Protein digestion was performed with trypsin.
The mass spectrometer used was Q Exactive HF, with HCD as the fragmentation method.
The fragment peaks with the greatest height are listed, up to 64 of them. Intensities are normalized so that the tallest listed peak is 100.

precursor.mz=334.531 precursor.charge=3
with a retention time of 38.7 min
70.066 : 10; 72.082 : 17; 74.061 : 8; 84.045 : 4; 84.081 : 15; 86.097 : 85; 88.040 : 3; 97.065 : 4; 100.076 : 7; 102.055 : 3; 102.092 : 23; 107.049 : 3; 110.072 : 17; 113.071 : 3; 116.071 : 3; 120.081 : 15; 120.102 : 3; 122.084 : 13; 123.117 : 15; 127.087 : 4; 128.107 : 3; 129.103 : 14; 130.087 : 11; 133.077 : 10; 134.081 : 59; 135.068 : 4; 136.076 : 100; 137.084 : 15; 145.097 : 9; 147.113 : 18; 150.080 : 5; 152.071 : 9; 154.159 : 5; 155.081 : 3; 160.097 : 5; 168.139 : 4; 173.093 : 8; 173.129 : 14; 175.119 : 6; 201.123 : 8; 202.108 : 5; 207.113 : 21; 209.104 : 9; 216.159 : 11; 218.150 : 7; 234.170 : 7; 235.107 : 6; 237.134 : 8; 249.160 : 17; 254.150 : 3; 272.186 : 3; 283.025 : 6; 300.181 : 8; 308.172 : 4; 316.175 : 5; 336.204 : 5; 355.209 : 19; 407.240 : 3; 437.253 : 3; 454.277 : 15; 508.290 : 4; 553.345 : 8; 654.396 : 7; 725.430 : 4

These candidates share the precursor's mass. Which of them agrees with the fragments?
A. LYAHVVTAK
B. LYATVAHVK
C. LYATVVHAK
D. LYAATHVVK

Best fit: C

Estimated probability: 0.99
Labelled peaks: 136.08: Imm-Y | 86.10: Imm-L/I | 207.11: int. YA-CO | 355.21: y_3 | 147.11: y_1 | 110.07: Imm-H | 72.08: Imm-V | 249.16: a_2 | 84.08: Imm-K-NH3 | 454.28: y_4 | 129.10: y_1-H2O | 130.09: y_1-NH3 | 209.10: int. HA | 145.10: int. AT-CO | 173.09: int. AT | 201.12: y_2-NH3 | 74.06: y_1++ | 553.35: y_5 | 237.13: int. VH | 654.40: y_6 | 218.15: y_2 | 235.11: int. YA | 336.20: int. VVH | 725.43: y_7 | 308.17: int. VHA | 407.24: int. VVHA | 437.25: y_4-NH3 | 155.08: int. AT-H2O